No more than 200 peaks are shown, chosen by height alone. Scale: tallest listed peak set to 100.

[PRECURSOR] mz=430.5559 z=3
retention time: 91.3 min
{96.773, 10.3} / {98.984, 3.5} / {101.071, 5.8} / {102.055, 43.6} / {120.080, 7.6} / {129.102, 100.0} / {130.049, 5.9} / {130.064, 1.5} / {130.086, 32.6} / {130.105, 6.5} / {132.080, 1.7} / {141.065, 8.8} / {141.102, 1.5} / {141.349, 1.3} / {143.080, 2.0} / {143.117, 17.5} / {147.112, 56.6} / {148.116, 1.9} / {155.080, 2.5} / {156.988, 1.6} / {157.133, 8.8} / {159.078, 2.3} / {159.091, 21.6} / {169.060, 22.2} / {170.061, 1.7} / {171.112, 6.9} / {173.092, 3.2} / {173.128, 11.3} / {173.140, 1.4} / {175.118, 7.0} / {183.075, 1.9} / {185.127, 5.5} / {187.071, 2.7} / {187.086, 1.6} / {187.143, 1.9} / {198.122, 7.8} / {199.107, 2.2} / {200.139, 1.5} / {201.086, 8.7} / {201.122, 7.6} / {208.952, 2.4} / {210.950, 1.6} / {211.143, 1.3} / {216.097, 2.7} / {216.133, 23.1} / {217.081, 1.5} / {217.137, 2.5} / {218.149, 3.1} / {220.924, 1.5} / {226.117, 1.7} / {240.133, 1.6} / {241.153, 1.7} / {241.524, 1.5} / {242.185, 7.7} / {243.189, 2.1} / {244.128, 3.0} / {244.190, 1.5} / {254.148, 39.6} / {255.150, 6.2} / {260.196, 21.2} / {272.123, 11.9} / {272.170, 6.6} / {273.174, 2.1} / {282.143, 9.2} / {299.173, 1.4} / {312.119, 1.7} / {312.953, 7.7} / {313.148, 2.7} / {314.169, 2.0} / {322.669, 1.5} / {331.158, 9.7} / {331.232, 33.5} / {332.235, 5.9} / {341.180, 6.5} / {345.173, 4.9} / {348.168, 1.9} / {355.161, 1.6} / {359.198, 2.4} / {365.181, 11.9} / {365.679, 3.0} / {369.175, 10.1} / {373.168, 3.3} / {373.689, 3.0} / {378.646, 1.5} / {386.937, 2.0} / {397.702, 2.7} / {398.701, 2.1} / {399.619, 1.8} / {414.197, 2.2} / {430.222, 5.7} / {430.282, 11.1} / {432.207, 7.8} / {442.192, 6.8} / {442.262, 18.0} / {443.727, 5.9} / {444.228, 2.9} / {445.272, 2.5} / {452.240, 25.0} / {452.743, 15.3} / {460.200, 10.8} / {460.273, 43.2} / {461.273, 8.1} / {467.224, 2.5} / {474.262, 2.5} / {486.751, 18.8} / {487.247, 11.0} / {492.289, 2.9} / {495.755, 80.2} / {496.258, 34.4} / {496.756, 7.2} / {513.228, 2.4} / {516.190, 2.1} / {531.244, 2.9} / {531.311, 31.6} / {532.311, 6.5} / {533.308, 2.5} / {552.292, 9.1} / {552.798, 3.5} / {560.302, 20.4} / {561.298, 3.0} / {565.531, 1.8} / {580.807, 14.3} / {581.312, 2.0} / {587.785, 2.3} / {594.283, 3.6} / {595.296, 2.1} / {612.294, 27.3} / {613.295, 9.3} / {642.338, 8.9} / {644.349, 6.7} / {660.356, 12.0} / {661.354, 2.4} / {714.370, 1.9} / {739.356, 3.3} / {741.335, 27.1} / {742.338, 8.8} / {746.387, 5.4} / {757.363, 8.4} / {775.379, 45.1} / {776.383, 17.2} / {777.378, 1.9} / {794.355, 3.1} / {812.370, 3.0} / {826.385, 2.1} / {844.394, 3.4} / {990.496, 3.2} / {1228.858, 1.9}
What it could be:
1) EGISKDEAEALK (very high, 99%)
PTMs: none
Calculated mass: 1288.6511 Da
Cleavages seen: 11 of 11
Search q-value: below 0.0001
Peak annotations: 102.055 [a_1] | 129.102 [y_1-H2O] | 130.086 [y_1-NH3] | 143.117 [int. GI-CO] | 147.112 [y_1] | 148.116 [y_1 M+1] | 157.133 [int. AL-CO] | 159.078 [a_2] | 169.060 [b_2-H2O] | 170.061 [b_2-H2O M+1] | 171.112 [int. GI] | 173.092 [int. EA-CO] | 173.128 [int. IS-CO] | 183.075 [int. EA-H2O] | 185.127 [int. AL] | 187.071 [b_2] | 198.122 [int. SK-H2O] | 201.086 [int. EA] | 201.122 [int. IS] | 216.133 [int. SK] | 217.137 [int. SK M+1] | 242.185 [y_2-H2O] | 243.189 [y_2-H2O M+1] | 244.128 [int. KD] | 260.196 [y_2] | 272.123 [int. AEA] | 282.143 [b_3-H2O] | 313.148 [int. SKD-H2O] | 314.169 [int. EAL] | 331.158 [int. SKD] | 331.232 [y_3] | 332.235 [y_3 M+1] | 355.161 [int. KDE-H2O] | 369.175 [b_4-H2O] | 373.168 [int. KDE] | 442.262 [y_4-H2O] | 443.727 [y_8-NH3^2] | 444.228 [y_8-NH3^2 M+1] | 452.240 [y_8^2] | 452.743 [y_8^2 M+1] | 460.200 [int. SKDE] | 460.273 [y_4] | 461.273 [y_4 M+1] | 486.751 [y_9-H2O^2] | 495.755 [y_9^2] | 496.258 [y_9^2 M+1] | 496.756 [y_9^2 M+2] | 531.311 [y_5] | 532.311 [y_5 M+1] | 552.292 [y_10^2] | 552.798 [y_10^2 M+1] | 580.807 [y_11^2] | 581.312 [y_11^2 M+1] | 612.294 [b_6-H2O] | 613.295 [b_6-H2O M+1] | 642.338 [y_6-H2O] | 660.356 [y_6] | 661.354 [y_6 M+1] | 741.335 [b_7-H2O] | 742.338 [b_7-H2O M+1] | 757.363 [y_7-H2O] | 775.379 [y_7] | 776.383 [y_7 M+1] | 812.370 [b_8-H2O] | 990.496 [y_9]

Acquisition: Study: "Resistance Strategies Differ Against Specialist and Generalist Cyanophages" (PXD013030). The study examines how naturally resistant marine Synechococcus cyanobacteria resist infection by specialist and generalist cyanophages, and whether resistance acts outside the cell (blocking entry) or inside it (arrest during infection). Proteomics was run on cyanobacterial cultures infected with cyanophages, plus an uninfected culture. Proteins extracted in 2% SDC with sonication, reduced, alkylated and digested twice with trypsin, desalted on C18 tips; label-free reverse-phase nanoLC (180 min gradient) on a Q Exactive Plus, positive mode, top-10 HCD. Sample details: organism: Synechococcus; treatment: cyanophage infection. The digesting enzyme was trypsin. Precursors were fragmented using HCD.